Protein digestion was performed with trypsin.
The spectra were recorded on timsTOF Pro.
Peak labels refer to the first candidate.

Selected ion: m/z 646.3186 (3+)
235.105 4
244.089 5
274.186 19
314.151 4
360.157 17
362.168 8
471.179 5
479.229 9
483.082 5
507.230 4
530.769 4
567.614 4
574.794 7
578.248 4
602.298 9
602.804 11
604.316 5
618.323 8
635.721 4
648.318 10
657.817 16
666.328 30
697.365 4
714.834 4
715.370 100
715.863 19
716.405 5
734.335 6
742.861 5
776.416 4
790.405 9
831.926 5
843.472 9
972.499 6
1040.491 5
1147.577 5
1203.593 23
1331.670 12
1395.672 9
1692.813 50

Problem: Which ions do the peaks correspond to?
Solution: 274.186 y2 | 360.157 b3 | 362.168 int. DFV | 479.229 a4 | 507.230 b4 | 602.298 y11^2 | 602.804 y11^2 isotope | 618.323 y5 | 657.817 y12-NH3^2 | 666.328 y12^2 | 697.365 y6-H2O | 715.370 y6 | 715.863 y13^2 | 843.472 y7 | 972.499 y8 | 1203.593 y11 | 1692.813 y15

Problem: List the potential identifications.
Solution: MLDFVQGSSEKPQTDVR (near certain)

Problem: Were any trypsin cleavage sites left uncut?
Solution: No, none.

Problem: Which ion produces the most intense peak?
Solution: The annotation at m/z 715.370 is y6, which stands for the last 6 residues (PQTDVR), charge 1+.

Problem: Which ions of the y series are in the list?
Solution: y2, y5, y6, y7, y8, y11, y12, y13 and y15.